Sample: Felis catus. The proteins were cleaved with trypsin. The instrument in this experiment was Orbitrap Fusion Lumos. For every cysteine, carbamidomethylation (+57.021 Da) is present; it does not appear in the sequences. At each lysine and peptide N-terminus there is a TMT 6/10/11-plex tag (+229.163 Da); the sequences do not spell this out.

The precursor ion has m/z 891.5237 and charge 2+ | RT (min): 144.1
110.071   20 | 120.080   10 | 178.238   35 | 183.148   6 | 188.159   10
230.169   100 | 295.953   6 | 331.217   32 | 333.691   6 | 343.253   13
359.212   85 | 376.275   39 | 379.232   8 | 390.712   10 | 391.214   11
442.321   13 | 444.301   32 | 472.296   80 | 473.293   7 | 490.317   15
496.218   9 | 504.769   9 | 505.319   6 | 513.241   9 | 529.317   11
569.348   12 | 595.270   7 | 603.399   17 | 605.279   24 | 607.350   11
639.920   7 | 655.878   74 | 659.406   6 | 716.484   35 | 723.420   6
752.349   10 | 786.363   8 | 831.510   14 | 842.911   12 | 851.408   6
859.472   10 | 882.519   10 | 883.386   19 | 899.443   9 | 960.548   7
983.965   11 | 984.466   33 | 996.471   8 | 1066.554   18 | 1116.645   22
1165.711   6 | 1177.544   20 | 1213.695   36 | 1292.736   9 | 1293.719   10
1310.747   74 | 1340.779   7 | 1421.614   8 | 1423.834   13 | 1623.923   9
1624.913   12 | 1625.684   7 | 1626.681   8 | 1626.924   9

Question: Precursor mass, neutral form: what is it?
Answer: In daltons, 1781.033, from (m/z − 1.00728) × 2.

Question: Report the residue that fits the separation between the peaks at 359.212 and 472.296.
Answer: A difference of 113.084 is observed; it matches leucine or isoleucine (L/I), residue mass 113.084.

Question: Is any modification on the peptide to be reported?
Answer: No reportable modification.

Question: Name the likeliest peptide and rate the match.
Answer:
  ELPPGVEDLLNK: 99%

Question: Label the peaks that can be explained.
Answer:
230.17,cleaved tag
331.22,a1
359.21,b1
376.28,y1
444.30,a2
472.30,b2
473.29,y2-NH3
490.32,y2
569.35,b3
595.27,internal-PPGVED
603.40,y3
607.35,y9^2+
655.88,y10^2+
716.48,y4
723.42,b5
831.51,y5
882.52,precursor-H2O^2+
960.55,y6
1066.55,b8
1116.65,y8
1213.70,y9
1292.74,b10
1293.72,y10-NH3
1310.75,y10
1423.83,y11

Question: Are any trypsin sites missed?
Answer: None present.